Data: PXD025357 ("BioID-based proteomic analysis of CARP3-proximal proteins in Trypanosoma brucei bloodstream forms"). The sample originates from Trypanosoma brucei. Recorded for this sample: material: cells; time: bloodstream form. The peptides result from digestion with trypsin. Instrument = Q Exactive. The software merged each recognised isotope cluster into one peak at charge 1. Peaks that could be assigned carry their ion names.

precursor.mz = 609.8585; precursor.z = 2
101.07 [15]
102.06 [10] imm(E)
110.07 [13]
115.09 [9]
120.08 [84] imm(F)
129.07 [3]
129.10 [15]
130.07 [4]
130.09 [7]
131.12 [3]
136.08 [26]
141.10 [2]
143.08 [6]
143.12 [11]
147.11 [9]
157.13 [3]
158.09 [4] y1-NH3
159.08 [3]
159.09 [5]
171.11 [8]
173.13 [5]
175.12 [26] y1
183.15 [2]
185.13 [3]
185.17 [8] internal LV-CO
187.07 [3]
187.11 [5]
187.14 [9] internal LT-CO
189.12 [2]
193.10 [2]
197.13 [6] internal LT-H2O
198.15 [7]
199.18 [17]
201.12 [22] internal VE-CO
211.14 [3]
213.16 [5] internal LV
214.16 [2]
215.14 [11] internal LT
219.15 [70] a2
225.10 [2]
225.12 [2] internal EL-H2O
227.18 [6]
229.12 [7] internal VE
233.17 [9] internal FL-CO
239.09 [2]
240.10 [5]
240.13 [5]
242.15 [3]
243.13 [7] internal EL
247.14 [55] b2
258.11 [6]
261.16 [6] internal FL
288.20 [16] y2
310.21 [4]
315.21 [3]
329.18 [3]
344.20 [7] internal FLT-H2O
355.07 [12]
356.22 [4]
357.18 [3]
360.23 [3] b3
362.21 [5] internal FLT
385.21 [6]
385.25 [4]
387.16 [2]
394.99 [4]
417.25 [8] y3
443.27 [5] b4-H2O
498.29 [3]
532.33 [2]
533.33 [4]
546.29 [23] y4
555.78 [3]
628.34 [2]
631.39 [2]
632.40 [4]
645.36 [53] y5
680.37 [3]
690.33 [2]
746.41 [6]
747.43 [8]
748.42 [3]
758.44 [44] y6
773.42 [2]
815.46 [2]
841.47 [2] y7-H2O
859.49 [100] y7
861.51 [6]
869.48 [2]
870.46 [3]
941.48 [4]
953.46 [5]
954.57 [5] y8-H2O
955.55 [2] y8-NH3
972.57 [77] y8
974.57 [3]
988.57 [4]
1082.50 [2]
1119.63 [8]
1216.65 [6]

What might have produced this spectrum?
VFLTLVEELR [near certain, 99%]

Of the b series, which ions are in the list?
b2 and b3.

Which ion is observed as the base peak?
The peak at m/z 859.49 is y7: the last 7 residues (TLVEELR), charge 1+.